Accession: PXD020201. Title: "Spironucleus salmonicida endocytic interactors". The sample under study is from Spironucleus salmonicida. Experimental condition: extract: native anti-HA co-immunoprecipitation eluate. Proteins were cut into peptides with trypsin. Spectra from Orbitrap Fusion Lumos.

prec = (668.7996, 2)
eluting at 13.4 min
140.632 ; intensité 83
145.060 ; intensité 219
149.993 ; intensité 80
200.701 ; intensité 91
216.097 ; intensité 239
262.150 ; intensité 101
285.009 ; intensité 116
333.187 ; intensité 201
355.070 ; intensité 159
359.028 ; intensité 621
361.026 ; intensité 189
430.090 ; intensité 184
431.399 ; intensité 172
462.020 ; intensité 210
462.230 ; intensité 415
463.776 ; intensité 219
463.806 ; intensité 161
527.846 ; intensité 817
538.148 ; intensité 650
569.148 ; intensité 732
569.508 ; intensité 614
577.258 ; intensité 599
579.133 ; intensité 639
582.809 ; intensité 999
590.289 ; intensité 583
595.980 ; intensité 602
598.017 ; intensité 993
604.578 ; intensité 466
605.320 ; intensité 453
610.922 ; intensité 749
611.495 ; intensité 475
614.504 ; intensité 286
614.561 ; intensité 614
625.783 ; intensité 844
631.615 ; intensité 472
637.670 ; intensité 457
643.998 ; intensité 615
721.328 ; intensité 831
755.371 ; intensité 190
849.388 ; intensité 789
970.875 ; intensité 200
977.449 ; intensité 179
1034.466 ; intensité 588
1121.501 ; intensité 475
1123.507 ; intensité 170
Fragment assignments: 145.060: b2+ | 216.097: b3+ | 262.150: y2+ | 333.187: y3+ | 462.230: y4+ | 590.289: y5+ | 721.328: y6+ | 849.388: y7+ | 977.449: y8+ | 1034.466: y9+ | 1121.501: y10+
Possible sequences:
  SGASGQQMQEASR, probability 99%
Modified residues: none; Molecular formula: C50H85N19O22S; Theoretical neutral mass: 1335.5837 Da; Error: +0.7 ppm; Protein: Kinesin-like protein (SS50377_14110, V6LQY3); Species: Spironucleus salmonicida; Observed mass: 1335.585 Da; Order taken from the database: S1-G2, S12-R13